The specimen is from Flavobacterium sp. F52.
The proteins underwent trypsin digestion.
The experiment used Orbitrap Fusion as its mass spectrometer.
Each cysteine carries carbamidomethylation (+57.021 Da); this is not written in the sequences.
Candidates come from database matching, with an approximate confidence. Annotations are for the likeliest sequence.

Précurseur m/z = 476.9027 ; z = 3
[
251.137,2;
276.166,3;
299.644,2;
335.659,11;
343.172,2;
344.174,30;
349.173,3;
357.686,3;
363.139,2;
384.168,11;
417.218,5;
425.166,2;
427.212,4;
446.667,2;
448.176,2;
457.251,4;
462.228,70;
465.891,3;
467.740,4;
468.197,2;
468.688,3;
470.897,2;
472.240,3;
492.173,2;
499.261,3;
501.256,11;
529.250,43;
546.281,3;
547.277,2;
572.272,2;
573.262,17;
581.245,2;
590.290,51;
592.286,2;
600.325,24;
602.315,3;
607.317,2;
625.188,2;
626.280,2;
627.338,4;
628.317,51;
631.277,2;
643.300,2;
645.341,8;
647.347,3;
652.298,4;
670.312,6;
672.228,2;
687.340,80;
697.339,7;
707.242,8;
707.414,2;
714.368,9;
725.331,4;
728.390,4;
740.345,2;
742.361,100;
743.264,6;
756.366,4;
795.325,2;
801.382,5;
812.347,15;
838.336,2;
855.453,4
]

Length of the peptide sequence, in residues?
Residues: 12.

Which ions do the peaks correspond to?
276.17 = y2 +TR | 462.23 = y4 +GE | 590.29 = y5 +Q | 687.34 = y6 +P | 344.17 = y6++ | 801.38 = y7 +N | 343.17 = b3 +GRE | 529.25 = b4 +W | 628.32 = b5 +V | 742.36 = b6 +N | 572.27 = y5-H2O | 573.26 = y5-NH3 | 670.31 = y6-NH3 | 335.66 = y6-NH3++ | 725.33 = b6-NH3 | 501.26 = a4 | 600.33 = a5 | 714.37 = a6 | 470.90 = precursor-H2O+++

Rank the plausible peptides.
#1 GREWVNPQGETR 99%

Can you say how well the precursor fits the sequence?
The calculated value is m/z 476.9041, and the resulting error is -3.0 ppm.